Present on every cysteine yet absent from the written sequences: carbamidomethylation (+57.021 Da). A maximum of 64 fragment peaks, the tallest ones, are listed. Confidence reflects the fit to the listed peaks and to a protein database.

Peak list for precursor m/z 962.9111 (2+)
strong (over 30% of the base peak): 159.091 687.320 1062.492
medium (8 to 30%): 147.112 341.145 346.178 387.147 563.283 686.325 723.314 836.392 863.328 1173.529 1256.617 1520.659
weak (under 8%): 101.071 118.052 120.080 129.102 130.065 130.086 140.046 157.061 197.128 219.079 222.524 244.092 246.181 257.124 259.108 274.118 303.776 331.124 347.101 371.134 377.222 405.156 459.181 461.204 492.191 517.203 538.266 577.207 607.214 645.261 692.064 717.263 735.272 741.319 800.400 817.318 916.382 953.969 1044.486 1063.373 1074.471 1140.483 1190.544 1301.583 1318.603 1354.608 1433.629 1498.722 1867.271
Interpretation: MSWSDQQPEICGEMVK (confidence 99%)
Chemical formula: C80H125N21O28S3; Error: -4.6 ppm; Matched intensity: 64%; Bond coverage: 12 of 15; From protein: Uncharacterized protein LOC116297886 (LOC116297886, A0A6P8I2N1); Location: 46-61; Peptide ends: one end was not made by the enzyme; Order not shown by the fragments: M1-S2, P8-E9, G12-E13
Peak identities: y1 (147.112), y2 (246.181), y3 (377.222), y5 (563.283), y6 (723.314), y7 (836.392), y9 (1062.492), y10 (1190.544), y11 (1318.603), y12 (1433.629), y13 (1520.659), b2 (219.079), b3 (405.156), b4 (492.191), b5 (607.214), b6 (735.272), b7 (863.328), y1-18 (129.102), y1-17 (130.086), y9-18 (1044.486), y10-17 (1173.529), y11-17 (1301.583), b3-18 (387.147), b6-18 (717.263), internal DQ (244.092), internal QQ (257.124), internal SW (274.118), internal SDQ (331.124), internal CGE (347.101), internal SDQQ (459.181), internal WSDQ (517.203), imm Q (101.071), imm W (159.091)

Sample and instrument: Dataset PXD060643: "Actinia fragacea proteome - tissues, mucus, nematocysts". Species of origin: Actinia fragacea. Sample conditions: extract: SDT buffer protein extract, trypsin digest. Proteolysis: trypsin. The peptide ions were fragmented by HCD; the mass spectrometer was Q Exactive HF.